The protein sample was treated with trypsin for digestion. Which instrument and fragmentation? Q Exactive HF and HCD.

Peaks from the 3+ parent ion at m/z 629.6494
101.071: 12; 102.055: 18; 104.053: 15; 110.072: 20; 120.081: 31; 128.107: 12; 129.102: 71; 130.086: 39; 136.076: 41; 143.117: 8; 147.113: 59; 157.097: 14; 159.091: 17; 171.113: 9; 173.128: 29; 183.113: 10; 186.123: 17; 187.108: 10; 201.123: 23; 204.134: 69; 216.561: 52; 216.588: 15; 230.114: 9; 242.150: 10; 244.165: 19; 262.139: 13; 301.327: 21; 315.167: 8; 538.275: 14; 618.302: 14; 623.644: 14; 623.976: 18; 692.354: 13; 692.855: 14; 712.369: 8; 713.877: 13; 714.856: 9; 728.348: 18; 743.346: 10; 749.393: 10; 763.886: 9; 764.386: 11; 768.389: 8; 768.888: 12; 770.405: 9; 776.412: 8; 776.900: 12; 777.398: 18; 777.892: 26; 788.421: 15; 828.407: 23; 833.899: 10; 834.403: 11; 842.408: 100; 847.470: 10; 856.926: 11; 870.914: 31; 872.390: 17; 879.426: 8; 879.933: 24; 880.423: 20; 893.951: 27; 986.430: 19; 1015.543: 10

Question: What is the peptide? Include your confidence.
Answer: WGRDDIENIAREVEGK - 0.99

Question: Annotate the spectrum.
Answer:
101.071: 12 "?"; 102.055: 18 "immonium E"; 104.053: 15 "?"; 110.072: 20 "?"; 120.081: 31 "?"; 128.107: 12 "?"; 129.102: 71 "y1-H2O"; 130.086: 39 "y1-NH3"; 136.076: 41 "?"; 143.117: 8 "?"; 147.113: 59 "y1"; 157.097: 14 "?"; 159.091: 17 "immonium W"; 171.113: 9 "?"; 173.128: 29 "?"; 183.113: 10 "?"; 186.123: 17 "y2-H2O"; 187.108: 10 "y2-NH3"; 201.123: 23 "?"; 204.134: 69 "y2"; 216.561: 52 "?"; 216.588: 15 "?"; 230.114: 9 "?"; 242.150: 10 "?"; 244.165: 19 "?"; 262.139: 13 "?"; 301.327: 21 "?"; 315.167: 8 "y3-H2O"; 538.275: 14 "?"; 618.302: 14 "?"; 623.644: 14 "prec-H2O+++"; 623.976: 18 "prec-NH3+++"; 692.354: 13 "?"; 692.855: 14 "?"; 712.369: 8 "?"; 713.877: 13 "?"; 714.856: 9 "?"; 728.348: 18 "b12++"; 743.346: 10 "b6"; 749.393: 10 "?"; 763.886: 9 "?"; 764.386: 11 "?"; 768.389: 8 "?"; 768.888: 12 "b13-H2O++"; 770.405: 9 "?"; 776.412: 8 "?"; 776.900: 12 "?"; 777.398: 18 "?"; 777.892: 26 "b13++"; 788.421: 15 "y7"; 828.407: 23 "?"; 833.899: 10 "b14-NH3++"; 834.403: 11 "b14-NH3++ 13C"; 842.408: 100 "b14++"; 847.470: 10 "?"; 856.926: 11 "?"; 870.914: 31 "b15++"; 872.390: 17 "b7"; 879.426: 8 "?"; 879.933: 24 "?"; 880.423: 20 "?"; 893.951: 27 "?"; 986.430: 19 "b8"; 1015.543: 10 "y9"

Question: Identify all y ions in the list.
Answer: y1, y2, y7 and y9.

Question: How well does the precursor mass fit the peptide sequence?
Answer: The expected m/z is 629.6500, making the error -1.0 ppm.

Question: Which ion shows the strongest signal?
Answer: At m/z 842.408: b14++, corresponding to the first 14 residues (WGRDDIENIAREVE), charge 2+.

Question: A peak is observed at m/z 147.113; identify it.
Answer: m/z 147.113 represents y1, namely the last residue (K), charge 1+.